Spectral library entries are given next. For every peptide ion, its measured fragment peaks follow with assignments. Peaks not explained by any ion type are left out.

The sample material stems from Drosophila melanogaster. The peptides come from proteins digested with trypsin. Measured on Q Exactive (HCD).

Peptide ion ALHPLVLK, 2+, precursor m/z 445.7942
110.071 999 Imm-H
129.102 328 y1-H2O
130.086 338 y1-NH3
147.113 388 y1
157.133 220 a2
260.196 140 y2
304.175 199 b3-H2O
310.212 332 int. PLV
322.187 369 b3
353.733 203 y6^2+
359.264 80 y3
532.318 89 b5
569.401 443 y5
631.390 100 b6
Conf.: 99%

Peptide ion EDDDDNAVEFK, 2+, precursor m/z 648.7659
102.055 303 a1
120.081 320 Imm-F
129.102 442 y1-H2O
130.086 331 y1-NH3
147.113 697 y1
217.081 171 a2
227.066 479 b2-H2O
229.117 108 int. VE
231.061 181 int. DD
245.074 89 b2
276.171 118 y2-H2O
285.155 87 int. NAV
294.181 999 y2
301.114 135 int. DNA
342.093 234 b3-H2O
405.213 781 y3-H2O
416.142 91 int. DDNA
423.222 456 y3
457.118 131 b4-H2O
522.293 375 y4
572.146 102 b5-H2O
593.334 257 y5
686.182 95 b6-H2O
707.374 235 y6
757.228 307 b7-H2O
822.402 215 y7
937.428 162 y8
1052.450 187 y9
Conf.: 99%

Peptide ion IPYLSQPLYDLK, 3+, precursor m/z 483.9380
101.071 363 Imm-Q
129.102 893 y1-H2O
130.087 335 y1-NH3
136.076 999 Imm-Y
147.113 707 y1
183.149 574 a2
201.123 195 int. LS
211.144 554 b2
233.129 378 int. PY-CO
260.197 876 y2
261.123 563 int. PY
279.097 224 int. YD
374.208 828 b3
375.220 423 y3
392.179 236 int. LYD
487.290 168 b4
489.234 457 int. PLYD
538.286 616 y4
556.310 204 b5-H2O
574.329 251 b5
651.375 293 y5
702.383 267 b6
748.423 592 y6
Conf.: 98%

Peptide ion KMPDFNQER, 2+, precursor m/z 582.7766
101.071 258 Imm-Q
102.055 154 Imm-E
120.081 297 Imm-F
175.119 472 y1
453.208 269 y7^2+
693.332 286 y5
808.356 189 y6
905.411 999 y7
1036.445 134 y8
Conf.: 99%

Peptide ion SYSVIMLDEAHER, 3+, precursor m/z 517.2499
110.071 214 Imm-H
136.076 547 Imm-Y
175.119 199 y1
223.108 999 a2
251.103 151 b2
300.191 130 int. SVI
320.124 124 b3-H2O
641.300 211 y5
756.325 268 y6
869.410 309 y7
1000.453 239 y8
Conf.: 99%

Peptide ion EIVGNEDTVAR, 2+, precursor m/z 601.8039
102.055 76 a1
129.102 133 int. VG-CO
157.097 48 int. VG
172.071 32 int. GN
175.119 204 y1
215.139 999 a2
225.123 95 b2-H2O
243.133 346 b2
246.157 95 y2
271.141 54 int. VGN
324.192 64 b3-H2O
345.224 61 y3
446.272 260 y4
480.744 32 y9^2+
561.298 226 y5
672.327 40 y6-H2O
690.340 166 y6
787.352 38 y7-NH3
804.384 178 y7
844.380 165 y8-NH3
861.405 899 y8
960.473 548 y9
Conf.: 99%